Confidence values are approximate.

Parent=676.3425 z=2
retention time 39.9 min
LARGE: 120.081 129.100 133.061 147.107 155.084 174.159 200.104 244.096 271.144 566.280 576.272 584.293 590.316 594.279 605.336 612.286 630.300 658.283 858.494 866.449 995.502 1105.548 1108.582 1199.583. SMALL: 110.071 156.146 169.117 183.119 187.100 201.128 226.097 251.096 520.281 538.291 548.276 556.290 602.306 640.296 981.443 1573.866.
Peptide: DQLEYLSQIDK
Assignment confidence: highly likely, 90%
Modified residues: none | Monoisotopic mass: 1350.6667 Da | Intensity explained: 25% | Backbone bonds with an ion: 4 of 10 | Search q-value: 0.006
Identified fragments: {"y1-H2O": 129.100, "b2": 244.096, "y5": 590.316, "y7": 866.449, "y8": 995.502, "y9": 1108.582}

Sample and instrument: The digesting enzyme was trypsin.